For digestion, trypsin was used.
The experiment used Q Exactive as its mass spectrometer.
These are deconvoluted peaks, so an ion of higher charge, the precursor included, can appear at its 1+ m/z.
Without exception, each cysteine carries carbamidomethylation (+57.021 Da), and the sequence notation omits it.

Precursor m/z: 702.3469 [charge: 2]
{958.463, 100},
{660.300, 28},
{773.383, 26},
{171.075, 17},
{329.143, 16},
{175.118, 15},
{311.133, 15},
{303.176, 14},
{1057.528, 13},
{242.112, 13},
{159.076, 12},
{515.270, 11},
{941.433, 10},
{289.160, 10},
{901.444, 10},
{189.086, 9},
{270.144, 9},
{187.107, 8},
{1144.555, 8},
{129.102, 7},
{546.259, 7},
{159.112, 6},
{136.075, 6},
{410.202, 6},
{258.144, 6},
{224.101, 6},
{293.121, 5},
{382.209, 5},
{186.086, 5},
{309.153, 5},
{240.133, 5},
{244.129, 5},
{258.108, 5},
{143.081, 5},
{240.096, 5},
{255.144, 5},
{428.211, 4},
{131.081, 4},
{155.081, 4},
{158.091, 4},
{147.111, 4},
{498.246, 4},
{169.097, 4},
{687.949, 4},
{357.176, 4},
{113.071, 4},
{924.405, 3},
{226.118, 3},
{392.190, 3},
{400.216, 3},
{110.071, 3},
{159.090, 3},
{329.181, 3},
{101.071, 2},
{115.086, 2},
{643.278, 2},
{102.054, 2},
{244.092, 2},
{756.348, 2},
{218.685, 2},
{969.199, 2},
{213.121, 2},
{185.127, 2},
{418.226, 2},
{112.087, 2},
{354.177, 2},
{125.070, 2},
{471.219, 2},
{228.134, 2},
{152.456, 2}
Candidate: ASTSVGQINNEQR (prob. 0.99)
Chemical formula: C55H94N20O23
Calculated mass: 1402.6801 Da
Bonds covered: 10 of 12
Neutral mass: 1402.679 Da
Specificity: one end was not made by the enzyme
Order not shown by the fragments: A1-S2, N10-E11
Marked peaks:
- 101.07: imm. Q
- 102.05: imm. E
- 112.09: imm. R-NH3
- 131.08: a2+
- 158.09: y1-NH3+
- 159.08: b2+
- 159.11: internal SV-CO
- 169.10: internal SV-H2O
- 171.08: internal ST-H2O
- 175.12: y1+
- 186.09: internal GQ
- 187.11: internal SV
- 189.09: internal ST
- 226.12: internal SVG-H2O
- 228.13: internal IN
- 240.10: internal EQ-H2O
- 242.11: b3-H2O+
- 244.09: internal NE
- 244.13: internal SVG
- 258.11: internal EQ
- 303.18: y2+
- 329.14: b4-H2O+
- 428.21: b5-H2O+
- 471.22: y8-NH3++
- 546.26: y4+
- 643.28: y5-NH3+
- 660.30: y5+
- 773.38: y6+
- 901.44: y7+
- 941.43: y8-NH3+
- 958.46: y8+
- 1057.53: y9+
- 1144.56: y10+